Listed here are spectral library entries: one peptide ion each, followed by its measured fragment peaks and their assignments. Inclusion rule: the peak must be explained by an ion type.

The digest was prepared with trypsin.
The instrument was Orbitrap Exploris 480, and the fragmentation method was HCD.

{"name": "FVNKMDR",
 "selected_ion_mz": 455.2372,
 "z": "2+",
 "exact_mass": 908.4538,
 "mz_values": [104.0534,120.0814,175.1197,214.1191,219.1504,243.1458,247.1447,275.1449,290.1472,323.6545,332.1672,361.1917,373.1882,381.7025,421.1893,446.7240,549.2842,646.3015,663.3275,735.3465,745.3710,762.4012],
 "intensity_values": [11.7,83.7,18.7,2.2,56.5,4.3,12.7,2.8,3.0,6.6,20.5,2.6,2.5,17.3,18.3,7.4,22.7,12.1,100.0,1.6,3.1,14.9],
 "label": ["immonium M","immonium F","y1+","internal VN","a2+","internal NK","b2+","y4++","y2+","y5-NH3++","y5++","b3+","y6-NH3++","y6++","y3+","p-NH3++","y4+","y5-NH3+","y5+","b6+","y6-NH3+","y6+"]}
Posterior probability: 0.99

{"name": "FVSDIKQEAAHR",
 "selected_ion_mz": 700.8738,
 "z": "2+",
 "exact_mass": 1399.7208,
 "mz_values": [110.0724,120.0812,175.1195,219.1506,220.1566,247.1473,334.1784,383.2145,420.2307,449.2051,454.2562,476.7721,534.2895,562.2977,577.8029,583.2911,627.3375,691.8729,692.3626,711.3568,839.4526,952.5396,1067.5687,1137.5618,1154.6023,1226.6399],
 "intensity_values": [10.7,100.0,40.1,83.7,9.1,43.7,11.0,14.9,22.0,35.4,27.8,34.5,37.5,14.2,95.2,44.0,26.2,24.7,33.4,92.4,87.9,37.5,19.1,12.5,88.4,11.7],
 "label": ["immonium H","immonium F","y1+","a2+","a2+ iso1","b2+","b3+","y3+","y7++","b4+","y4+","y8++","y9++","b5+","y10++","y5+","y11++","p-H2O++","p-NH3++","y6+","y7+","y8+","y9+","y10-NH3+","y10+","b11+"]}
Posterior probability: 0.99